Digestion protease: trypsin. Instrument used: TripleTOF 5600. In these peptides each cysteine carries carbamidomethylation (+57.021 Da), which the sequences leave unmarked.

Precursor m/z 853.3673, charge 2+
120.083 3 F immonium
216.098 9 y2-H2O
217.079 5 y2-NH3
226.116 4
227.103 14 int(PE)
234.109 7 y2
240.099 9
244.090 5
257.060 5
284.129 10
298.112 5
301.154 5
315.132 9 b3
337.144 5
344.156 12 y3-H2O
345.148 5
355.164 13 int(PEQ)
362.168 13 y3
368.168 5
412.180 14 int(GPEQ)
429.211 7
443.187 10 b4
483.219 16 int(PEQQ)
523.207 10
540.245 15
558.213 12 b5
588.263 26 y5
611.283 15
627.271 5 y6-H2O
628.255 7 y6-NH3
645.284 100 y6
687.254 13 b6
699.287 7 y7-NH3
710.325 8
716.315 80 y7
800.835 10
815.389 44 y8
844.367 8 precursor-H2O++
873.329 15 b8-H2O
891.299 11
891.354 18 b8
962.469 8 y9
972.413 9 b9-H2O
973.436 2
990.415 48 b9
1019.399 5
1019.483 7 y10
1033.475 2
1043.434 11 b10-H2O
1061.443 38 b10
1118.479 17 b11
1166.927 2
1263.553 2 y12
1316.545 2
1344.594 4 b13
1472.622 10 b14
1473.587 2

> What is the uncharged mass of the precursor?
It comes to 1704.720 Da, via (m/z − 1.00728) × 2.

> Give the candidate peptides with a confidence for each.
AQDQDEGFVAGPEQQS
Probability: 0.99